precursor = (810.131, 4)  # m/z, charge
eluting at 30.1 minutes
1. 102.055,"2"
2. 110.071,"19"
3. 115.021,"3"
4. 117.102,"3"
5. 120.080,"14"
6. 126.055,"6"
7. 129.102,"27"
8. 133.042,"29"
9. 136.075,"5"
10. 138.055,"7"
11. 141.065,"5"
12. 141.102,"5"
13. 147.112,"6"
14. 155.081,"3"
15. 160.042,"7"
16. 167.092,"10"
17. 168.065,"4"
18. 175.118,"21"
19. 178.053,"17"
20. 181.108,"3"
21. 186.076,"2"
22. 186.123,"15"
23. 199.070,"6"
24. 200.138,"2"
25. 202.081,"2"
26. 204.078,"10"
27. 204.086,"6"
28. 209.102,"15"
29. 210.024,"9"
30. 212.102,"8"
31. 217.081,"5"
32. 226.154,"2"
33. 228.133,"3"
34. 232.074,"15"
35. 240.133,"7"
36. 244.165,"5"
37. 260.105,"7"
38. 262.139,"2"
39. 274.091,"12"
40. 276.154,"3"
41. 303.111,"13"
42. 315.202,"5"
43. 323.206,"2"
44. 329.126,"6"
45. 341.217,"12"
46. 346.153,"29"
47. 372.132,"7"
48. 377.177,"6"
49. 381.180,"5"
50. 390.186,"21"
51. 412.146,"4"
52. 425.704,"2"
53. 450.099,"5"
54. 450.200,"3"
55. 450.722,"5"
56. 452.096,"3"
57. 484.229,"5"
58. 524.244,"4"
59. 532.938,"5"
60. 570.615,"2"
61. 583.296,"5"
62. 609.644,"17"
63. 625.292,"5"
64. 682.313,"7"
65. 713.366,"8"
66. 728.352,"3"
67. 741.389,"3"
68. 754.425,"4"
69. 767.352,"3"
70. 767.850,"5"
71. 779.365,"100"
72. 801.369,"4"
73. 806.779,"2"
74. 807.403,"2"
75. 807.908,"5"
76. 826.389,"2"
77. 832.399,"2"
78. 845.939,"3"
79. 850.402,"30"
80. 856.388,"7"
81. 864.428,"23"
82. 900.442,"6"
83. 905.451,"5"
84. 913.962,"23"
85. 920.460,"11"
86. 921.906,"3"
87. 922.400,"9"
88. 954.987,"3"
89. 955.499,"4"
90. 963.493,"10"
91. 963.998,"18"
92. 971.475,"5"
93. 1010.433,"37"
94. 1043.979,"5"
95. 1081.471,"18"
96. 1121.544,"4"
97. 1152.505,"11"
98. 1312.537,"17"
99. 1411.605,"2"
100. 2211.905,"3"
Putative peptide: (cam)-KC(cam)PPGFGVAKPGTATSNVVC(cam)AAC(cam)APGTFSDR, probability 0.60; or K(cam)C(cam)PPGFGVAKPGTATSNVVC(cam)AAC(cam)APGTFSDR, probability 0.25
Precursor neutral mass: 3236.495 Da
Ions assigned for the first candidate:
120.080,Imm-F
133.042,Imm-C(cam)
155.081,PG internal
175.118,y1
186.123,b1
200.138,AK internal
202.081,SN internal
204.078,C(cam)A-CO internal
226.154,KP internal
228.133,GVA internal
232.074,C(cam)A internal
260.105,VC(cam) internal
303.111,C(cam)AA internal
329.126,b2-NH3
346.153,b2
377.177,y3
381.180,y7-H2O 2+
390.186,y7 2+
425.704,y8 2+
450.722,b8 2+
524.244,y4
609.644,b18 3+
625.292,y5
682.313,y6
713.366,b14 2+
779.365,y7
801.369,b7
807.403,b16 2+
832.399,y8-H2O
850.402,y8
864.428,b17 2+
900.442,b8
913.962,b18 2+
954.987,b19-NH3 2+
963.493,b19 2+
963.998,b19 2+ M+1
971.475,b9
1010.433,y9
1081.471,y10
1152.505,y11
1312.537,y12
1411.605,y13

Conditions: The specimen is from Equus caballus. Sample conditions: material: pregnant mare serum gonadotropin product; product: company A. Peptides were generated by digestion with trypsin. Recorded on Q Exactive.